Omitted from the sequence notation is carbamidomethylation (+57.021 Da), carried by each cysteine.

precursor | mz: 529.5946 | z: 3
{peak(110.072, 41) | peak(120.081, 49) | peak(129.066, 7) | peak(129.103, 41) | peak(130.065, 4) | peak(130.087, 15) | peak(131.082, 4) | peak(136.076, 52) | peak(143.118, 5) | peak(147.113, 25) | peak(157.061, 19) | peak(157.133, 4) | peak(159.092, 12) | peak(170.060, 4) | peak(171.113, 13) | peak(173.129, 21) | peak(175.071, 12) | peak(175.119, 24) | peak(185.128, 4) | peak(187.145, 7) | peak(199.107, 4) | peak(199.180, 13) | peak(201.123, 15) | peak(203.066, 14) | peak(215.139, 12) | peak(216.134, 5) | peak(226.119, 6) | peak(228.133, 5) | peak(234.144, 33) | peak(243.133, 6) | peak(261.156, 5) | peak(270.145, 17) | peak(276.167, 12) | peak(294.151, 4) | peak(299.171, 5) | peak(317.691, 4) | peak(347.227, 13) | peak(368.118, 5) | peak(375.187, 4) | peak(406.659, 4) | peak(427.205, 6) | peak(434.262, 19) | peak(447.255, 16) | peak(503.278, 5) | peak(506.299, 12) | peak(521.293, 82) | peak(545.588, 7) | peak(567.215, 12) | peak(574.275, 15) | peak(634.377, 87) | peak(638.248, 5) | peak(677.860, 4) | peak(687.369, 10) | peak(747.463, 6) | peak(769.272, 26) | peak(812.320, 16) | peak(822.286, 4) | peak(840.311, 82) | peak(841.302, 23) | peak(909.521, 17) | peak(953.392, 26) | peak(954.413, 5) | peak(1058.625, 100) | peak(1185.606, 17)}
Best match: SDAQHDDAILSSLSK (very strong)
Precursor mass error: +2.3 ppm
Matched intensity: 54%
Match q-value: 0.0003
Order not fixed by the main ion series: S1-D2, A3-Q4, H5-D7
Peak assignments: imm(H) 110.072, y1-H2O 129.103, y1-NH3 130.087, y1 147.113, internal-AI-CO 157.133, internal-LS-CO 173.129, a2 175.071, internal-AI 185.128, internal-LS 201.123, b2 203.066, y2-H2O 216.134, y2 234.144, y6++ 317.691, y3 347.227, internal-HDD 368.118, internal-SSLS 375.187, y4 434.262, y5-H2O 503.278, y5 521.293, y6 634.377, y7 747.463, b7 769.272, a8 812.320, b8 840.311, b9 953.392, y11 1185.606

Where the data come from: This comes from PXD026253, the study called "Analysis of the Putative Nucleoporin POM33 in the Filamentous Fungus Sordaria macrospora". The sample material stems from Sordaria macrospora. Sample conditions: material: mycelium; medium: biomalt maize medium (BMM), liquid; time: 3 days growth; extract: anti-TagRFP-T pulldown, in-gel tryptic digest. The peptides come from proteins digested with trypsin. MS/MS acquired on Q Exactive HF. The peak lists were processed by MaxQuant, which moves fragments of known charge to their 1+ m/z.